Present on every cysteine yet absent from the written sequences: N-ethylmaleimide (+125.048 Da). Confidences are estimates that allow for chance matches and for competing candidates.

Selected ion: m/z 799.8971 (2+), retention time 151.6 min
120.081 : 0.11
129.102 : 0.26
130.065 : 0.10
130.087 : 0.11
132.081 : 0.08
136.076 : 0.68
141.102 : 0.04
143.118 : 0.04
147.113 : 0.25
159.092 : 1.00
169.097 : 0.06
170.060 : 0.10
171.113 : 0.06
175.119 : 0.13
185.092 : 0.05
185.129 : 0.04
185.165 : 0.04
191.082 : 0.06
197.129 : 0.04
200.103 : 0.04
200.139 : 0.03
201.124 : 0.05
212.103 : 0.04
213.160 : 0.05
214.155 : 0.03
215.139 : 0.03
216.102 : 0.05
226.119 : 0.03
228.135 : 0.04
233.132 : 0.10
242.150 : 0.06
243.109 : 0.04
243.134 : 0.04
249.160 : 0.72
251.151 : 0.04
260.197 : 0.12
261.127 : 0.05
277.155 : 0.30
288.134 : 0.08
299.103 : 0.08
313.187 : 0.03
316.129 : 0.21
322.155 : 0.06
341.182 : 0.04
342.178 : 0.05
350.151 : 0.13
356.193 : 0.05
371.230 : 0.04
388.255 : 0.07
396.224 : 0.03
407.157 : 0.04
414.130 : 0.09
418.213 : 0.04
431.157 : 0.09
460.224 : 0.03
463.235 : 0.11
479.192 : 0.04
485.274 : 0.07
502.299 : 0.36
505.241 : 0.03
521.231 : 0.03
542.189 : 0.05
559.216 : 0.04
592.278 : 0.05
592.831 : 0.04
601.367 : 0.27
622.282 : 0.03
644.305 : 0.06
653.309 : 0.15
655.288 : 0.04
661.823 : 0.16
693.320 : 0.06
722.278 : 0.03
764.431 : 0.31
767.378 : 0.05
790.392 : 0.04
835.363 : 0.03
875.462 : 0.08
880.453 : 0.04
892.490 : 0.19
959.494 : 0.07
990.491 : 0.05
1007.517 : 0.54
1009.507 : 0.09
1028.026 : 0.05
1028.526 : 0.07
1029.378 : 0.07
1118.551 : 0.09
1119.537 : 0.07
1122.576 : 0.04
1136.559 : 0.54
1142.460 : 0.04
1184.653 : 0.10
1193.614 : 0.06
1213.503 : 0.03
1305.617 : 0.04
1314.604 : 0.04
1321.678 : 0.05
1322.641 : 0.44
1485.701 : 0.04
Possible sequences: {"LYWEDQYVNQIK": "99%"}
Modified residues: none | Calculated mass: 1597.7777 Da | Precursor error: +1.2 ppm | Share of listed intensity explained: 72% | Backbone bonds with an ion: 11 of 11 | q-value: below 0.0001 | From protein: E1 ubiquitin-activating enzyme (Uba1, Q8T0L3) | Position in protein: 847-858 | Measured neutral mass: 1597.780 Da
Ions assigned:
* 129.10 = y1-H2O
* 130.09 = y1-NH3
* 136.08 = imm. Y
* 147.11 = y1
* 159.09 = imm. W
* 214.16 = internal QI-CO
* 242.15 = internal QI
* 243.11 = internal NQ
* 249.16 = a2
* 260.20 = y2
* 277.16 = b2
* 288.13 = internal WE-CO
* 316.13 = internal WE
* 322.16 = internal YW-CO
* 342.18 = internal VNQ
* 350.15 = internal YW
* 356.19 = internal NQI
* 371.23 = y3-NH3
* 388.26 = y3
* 407.16 = internal DQY
* 431.16 = internal WED
* 463.24 = b3
* 479.19 = internal YWE
* 485.27 = y4-NH3
* 502.30 = y4
* 505.24 = internal QYVN
* 559.22 = internal WEDQ
* 592.28 = b4
* 601.37 = y5
* 653.31 = y10-NH3²⁺
* 661.82 = y10²⁺
* 764.43 = y6
* 835.36 = b6
* 875.46 = y7-NH3
* 892.49 = y7
* 990.49 = y8-NH3
* 1007.52 = y8
* 1118.55 = y9-H2O
* 1119.54 = y9-NH3
* 1136.56 = y9
* 1305.62 = y10-NH3
* 1322.64 = y10
* 1485.70 = y11

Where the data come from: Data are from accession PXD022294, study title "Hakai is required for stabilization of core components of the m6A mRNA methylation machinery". Organism: Drosophila melanogaster. The sample: strain: S2R+; material: cells; genotype: control knockdown (lacZ dsRNA). Digestion enzyme: trypsin. MS2 spectra: HCD, acquired on Q Exactive Plus.